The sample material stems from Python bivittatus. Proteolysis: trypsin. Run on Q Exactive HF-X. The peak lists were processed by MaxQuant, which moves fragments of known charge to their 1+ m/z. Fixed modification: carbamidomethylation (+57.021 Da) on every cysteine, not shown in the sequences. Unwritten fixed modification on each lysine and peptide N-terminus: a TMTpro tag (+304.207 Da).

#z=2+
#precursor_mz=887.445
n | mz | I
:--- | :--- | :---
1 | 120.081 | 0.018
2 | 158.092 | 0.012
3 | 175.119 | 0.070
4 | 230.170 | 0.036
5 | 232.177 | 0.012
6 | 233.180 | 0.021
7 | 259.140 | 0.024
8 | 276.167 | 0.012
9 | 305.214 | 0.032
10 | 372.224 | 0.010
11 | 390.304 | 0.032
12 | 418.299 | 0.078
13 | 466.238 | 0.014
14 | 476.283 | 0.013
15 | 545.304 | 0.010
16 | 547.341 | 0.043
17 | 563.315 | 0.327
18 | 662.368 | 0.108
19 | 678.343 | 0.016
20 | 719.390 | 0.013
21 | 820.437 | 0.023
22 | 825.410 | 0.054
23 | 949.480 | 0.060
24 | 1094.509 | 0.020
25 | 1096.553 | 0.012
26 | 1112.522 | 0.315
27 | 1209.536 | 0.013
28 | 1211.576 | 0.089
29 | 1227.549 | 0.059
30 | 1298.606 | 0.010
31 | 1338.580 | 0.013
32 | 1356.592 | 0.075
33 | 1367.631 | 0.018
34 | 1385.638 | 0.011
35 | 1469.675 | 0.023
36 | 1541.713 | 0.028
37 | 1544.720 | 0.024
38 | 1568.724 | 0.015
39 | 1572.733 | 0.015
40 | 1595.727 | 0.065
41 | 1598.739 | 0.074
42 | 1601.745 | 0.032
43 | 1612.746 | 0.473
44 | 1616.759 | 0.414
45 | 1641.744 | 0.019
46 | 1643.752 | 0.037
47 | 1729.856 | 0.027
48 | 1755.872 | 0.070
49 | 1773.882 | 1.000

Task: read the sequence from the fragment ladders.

The neutral mass of the precursor (m/z 887.445, 2+) is 1772.875 Da.

Here is the y series, read from the C-terminus and starting from water plus a proton (19.018):
y1 175.119: +156.101 = R
y2 276.167: +101.048 = T
y4 476.283: +200.116 = a gap (could be L/I + S, or T + V, in either order)
y5 563.315: +87.032 = S
y6 678.343: +115.028 = D
y7 825.410: +147.067 = F
y(n) 1112.522: +287.112 = a gap (could be T + W, in either order)
y(n) 1227.549: +115.027 = D
y(n) 1356.592: +129.043 = E
From the final y ion to the full peptide (MH+): 417.29 = L/I with the terminal +304.21

b ions: N-terminus first, starting mass one proton (1.007):
b1 418.299: +417.292 = L/I with the terminal +304.21
b2 547.341: +129.042 = E
b3 662.368: +115.027 = D
b4 719.390: +57.022 = G
b5 820.437: +101.047 = T
b6 949.480: +129.043 = E
b7 1096.553: +147.073 = F
b8 1211.576: +115.023 = D
b9 1298.606: +87.030 = S
b10 1385.638: +87.032 = S
MH+ less water exceeds the last b ion by 370.23, corresponding to a gap that this step does not resolve

Given the precursor mass, the b ion at 1385.638 and the y ion at 276.167 break bonds that are 113.09 apart: L/I

The peptide comes out as LEDGTEFDSSLTR, calculated mass 1772.875 Da. The steps do not tell L from I, so the letters chosen there are not shown by the ladders.

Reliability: secure, 99%
Explained peaks: 175.12 -> y_1, 276.17 -> y_2, 476.28 -> y_4, 563.32 -> y_5, 678.34 -> y_6, 825.41 -> y_7, 1112.52 -> y_10, 1227.55 -> y_11, 1356.59 -> y_12, 418.30 -> b_1, 547.34 -> b_2, 662.37 -> b_3, 719.39 -> b_4, 820.44 -> b_5, 949.48 -> b_6, 1096.55 -> b_7, 1211.58 -> b_8, 1298.61 -> b_9, 1385.64 -> b_10, 158.09 -> y_1-NH3, 259.14 -> y_2-NH3, 372.22 -> y_3-NH3, 545.30 -> y_5-H2O, 1094.51 -> y_10-H2O, 1209.54 -> y_11-H2O, 1338.58 -> y_12-H2O, 1367.63 -> b_10-H2O, 390.30 -> a_1, 1773.88 -> prec, 120.08 -> immonium F, 305.21 -> whole tag